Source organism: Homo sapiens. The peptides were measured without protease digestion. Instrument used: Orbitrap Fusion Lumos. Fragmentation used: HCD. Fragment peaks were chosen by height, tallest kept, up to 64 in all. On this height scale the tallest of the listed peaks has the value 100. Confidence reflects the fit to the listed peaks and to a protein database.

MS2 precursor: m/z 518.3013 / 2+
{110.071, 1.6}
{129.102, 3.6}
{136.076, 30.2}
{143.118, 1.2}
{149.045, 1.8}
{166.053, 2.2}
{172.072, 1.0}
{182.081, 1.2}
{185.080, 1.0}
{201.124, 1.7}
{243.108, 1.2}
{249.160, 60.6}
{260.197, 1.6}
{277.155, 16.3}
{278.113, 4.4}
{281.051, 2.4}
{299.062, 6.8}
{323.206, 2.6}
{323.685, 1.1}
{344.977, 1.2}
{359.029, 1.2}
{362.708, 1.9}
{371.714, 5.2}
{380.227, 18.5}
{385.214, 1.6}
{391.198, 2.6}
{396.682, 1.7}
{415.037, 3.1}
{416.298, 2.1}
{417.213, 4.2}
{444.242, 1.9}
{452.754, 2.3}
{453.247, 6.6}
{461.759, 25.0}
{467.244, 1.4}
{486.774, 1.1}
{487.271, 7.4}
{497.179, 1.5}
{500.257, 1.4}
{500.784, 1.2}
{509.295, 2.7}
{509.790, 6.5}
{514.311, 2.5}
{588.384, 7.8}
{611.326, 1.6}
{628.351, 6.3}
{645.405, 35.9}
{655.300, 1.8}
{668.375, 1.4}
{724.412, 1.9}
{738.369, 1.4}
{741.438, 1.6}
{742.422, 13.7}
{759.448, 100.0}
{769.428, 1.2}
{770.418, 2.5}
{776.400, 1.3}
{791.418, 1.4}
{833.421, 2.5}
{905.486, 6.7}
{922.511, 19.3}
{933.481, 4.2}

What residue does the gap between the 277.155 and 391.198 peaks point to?
The gap equals 114.043 and corresponds to asparagine (N), which has a residue mass of 114.043.

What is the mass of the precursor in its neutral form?
1034.588 Da, the result of (m/z minus 1.00728) times 2.

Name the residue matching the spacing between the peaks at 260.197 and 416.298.
The residue mass of arginine (R) is 156.101, which matches the gap of 156.101.

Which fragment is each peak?
y2 260.197; y3 416.298; y5 588.384; y6 645.405; y6++ 323.206; y7 759.448; y7++ 380.227; y8 922.511; y8++ 461.759; b2 277.155; b3 391.198; b7 776.400; b8++ 452.754; y7-H2O 741.438; y7-NH3 742.422; y7-NH3++ 371.714; y8-NH3 905.486; y8-NH3++ 453.247; b8-NH3++ 444.242; a2 249.160; p-H2O++ 509.295; p-NH3++ 509.790; internal NG 172.072; internal NGA 243.108; internal YN 278.113; Y immonium 136.076

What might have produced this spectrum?
LYNGATRKL - firm